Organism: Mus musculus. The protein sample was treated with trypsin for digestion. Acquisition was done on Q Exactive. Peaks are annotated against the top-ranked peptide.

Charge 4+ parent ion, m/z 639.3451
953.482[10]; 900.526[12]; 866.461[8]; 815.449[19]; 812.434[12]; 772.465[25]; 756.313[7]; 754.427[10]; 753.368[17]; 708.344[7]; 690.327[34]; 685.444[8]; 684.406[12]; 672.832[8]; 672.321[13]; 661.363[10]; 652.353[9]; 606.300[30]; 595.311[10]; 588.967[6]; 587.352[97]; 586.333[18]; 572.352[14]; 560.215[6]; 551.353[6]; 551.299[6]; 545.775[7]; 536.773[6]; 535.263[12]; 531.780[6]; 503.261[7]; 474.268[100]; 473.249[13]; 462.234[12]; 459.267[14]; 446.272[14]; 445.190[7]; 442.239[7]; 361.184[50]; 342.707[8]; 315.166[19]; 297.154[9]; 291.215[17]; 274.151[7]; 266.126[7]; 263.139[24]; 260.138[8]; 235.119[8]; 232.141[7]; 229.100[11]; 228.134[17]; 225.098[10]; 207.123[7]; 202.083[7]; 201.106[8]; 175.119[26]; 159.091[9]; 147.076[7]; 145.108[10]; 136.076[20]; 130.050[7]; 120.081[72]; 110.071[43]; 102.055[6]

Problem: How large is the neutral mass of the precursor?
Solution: 2553.351 Da = 4 × (m/z − 1.00728).

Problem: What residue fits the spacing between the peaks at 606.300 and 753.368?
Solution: The residue matching the gap of 147.068 is phenylalanine (F), residue mass 147.068.

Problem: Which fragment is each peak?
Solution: y1 (175.12), y4 (459.27), y5 (572.35), y7 (772.47), y8 (900.53), b3 (535.26), b4 (606.30), b5 (753.37), b7 (953.48), b8 2+ (545.78), b9 2+ (595.31), y4-NH3 (442.24), b8-H2O 2+ (536.77), E immonium (102.06), H immonium (110.07), F immonium (120.08), cleaved tag (145.11)

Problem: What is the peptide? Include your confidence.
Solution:
* (itraq4)-FENAFLSHVISQHQSLLGNIR 0.99

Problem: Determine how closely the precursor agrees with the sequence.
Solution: Computed m/z 639.3466, giving -2.4 ppm error.

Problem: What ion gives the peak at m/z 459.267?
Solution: The peak at m/z 459.267 is the ion y4, which here means the last 4 residues (GNIR), charge 1+.